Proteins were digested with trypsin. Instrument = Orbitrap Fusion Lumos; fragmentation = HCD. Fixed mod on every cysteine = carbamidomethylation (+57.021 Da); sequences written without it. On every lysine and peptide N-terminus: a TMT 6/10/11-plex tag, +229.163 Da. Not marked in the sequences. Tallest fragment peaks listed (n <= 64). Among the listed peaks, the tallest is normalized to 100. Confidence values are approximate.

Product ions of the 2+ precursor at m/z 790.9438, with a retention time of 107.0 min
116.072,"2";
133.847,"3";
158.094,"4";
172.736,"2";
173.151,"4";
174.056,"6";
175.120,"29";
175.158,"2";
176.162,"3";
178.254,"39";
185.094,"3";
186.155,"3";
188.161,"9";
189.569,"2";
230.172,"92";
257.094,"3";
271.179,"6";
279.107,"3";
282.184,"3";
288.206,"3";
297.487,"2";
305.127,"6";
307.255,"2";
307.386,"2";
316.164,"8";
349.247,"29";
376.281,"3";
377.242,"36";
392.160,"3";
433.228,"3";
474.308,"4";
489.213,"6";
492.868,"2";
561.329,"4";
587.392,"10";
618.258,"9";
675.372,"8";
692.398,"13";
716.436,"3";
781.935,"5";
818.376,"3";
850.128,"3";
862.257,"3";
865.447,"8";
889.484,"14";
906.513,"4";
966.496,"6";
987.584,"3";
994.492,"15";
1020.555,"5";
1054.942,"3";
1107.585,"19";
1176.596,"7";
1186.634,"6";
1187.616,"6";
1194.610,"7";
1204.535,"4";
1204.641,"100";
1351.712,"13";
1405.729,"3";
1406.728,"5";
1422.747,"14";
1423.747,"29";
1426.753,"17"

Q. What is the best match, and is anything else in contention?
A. FPSNW[+3.9949]ELSVLR
Estimated probability: 90%

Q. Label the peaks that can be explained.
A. 1204.641 is y10 | 230.172 is whole tag | 377.242 is b1 | 349.247 is a1 | 175.120 is y1 | 1107.585 is b7 | 994.492 is b6 | 889.484 is y7-NH3 | 587.392 is y5 | 618.258 is internal PSNW[+3.9949]E | 675.372 is b4 | 865.447 is b5 | 1194.610 is b8 | 1176.596 is b8-H2O | 489.213 is internal PSNW[+3.9949] | 966.496 is a6 | 1186.634 is y10-H2O | 1187.616 is y10-NH3 | 271.179 is y2-NH3 | 305.127 is internal NW[+3.9949] | 1020.555 is y8 | 781.935 is prec-H2O²⁺ | 158.094 is y1-NH3 | 474.308 is y4 | 906.513 is y7 | 561.329 is b3 | 716.436 is y6 | 185.094 is internal PS | 392.160 is internal SNW[+3.9949] | 288.206 is y2

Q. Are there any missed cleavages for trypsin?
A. None.

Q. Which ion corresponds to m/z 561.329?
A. The peak at m/z 561.329 is assigned to b3, which represents the first 3 residues (FPS), charge 1+.

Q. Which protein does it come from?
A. OmpA/MotB domain protein (Dhaf_4200, B8FTW5), residues 192 to 202.